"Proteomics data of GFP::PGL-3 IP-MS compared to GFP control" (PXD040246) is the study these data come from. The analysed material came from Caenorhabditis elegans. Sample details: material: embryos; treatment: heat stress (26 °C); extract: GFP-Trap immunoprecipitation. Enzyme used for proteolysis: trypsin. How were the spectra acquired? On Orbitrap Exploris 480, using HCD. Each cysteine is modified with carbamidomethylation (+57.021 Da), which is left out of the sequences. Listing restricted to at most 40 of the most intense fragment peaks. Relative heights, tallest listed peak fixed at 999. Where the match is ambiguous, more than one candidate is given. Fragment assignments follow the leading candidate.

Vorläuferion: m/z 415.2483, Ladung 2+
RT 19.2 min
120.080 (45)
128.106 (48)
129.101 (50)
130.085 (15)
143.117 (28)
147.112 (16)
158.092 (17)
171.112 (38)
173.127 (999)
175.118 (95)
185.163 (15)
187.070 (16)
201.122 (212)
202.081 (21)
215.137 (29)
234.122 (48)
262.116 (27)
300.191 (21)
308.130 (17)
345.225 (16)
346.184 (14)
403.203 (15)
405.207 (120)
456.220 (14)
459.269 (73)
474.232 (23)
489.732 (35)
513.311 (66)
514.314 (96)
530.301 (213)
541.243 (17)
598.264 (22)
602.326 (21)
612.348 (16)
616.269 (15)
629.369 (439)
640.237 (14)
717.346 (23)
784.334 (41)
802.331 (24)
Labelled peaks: 143.12 is VA-CO internal | 158.09 is y1-NH3 | 171.11 is VA internal | 173.13 is a2 | 175.12 is y1 | 201.12 is b2 | 300.19 is b3 | 345.23 is y3 | 459.27 is y4 | 530.30 is y5 | 612.35 is y6-NH3 | 629.37 is y6
Best hit: SIVANAVR
Estimated probability: 0.98
Other contenders: none found
Chemical formula: C35H64N12O11; Calculated monoisotopic mass: 828.4818 Da; Mass error: +0.4 ppm; Bonds covered: 5 of 7; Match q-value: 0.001; Source protein: Pre-mRNA-processing factor 6 (prp-6, Q9GRZ2); Residues: 386-393; Taxon: Caenorhabditis elegans; Residues the ladder does not order: S1-I2, A6-V7